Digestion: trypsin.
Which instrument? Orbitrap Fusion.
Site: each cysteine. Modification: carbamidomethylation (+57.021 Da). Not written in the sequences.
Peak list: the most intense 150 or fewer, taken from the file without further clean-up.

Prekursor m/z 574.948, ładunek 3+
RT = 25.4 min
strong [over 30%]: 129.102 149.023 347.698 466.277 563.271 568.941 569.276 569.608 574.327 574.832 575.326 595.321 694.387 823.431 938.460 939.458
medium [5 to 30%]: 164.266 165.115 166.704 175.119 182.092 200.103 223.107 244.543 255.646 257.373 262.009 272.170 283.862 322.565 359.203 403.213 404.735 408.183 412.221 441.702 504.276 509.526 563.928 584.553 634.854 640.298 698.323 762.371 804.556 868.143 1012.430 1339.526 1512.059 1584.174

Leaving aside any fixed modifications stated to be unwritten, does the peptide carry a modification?
No reportable modification.

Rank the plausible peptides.
QAKEEAQDEVEKYR (99%)

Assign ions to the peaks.
175.119 (y1) | 466.277 (y3) | 595.321 (y4) | 694.387 (y5) | 347.698 (y5(2+)) | 823.431 (y6) | 412.221 (y6(2+)) | 938.460 (y7) | 569.276 (y9(2+)) | 698.323 (y11(2+)) | 762.371 (y12(2+)) | 200.103 (b2) | 403.213 (y6-H2O(2+)) | 182.092 (b2-H2O) | 640.298 (b6-NH3) | 441.702 (b8-H2O(2+)) | 1012.430 (b9-NH3) | 568.941 (precursor-H2O(3+)) | 939.458 (y7 iso1)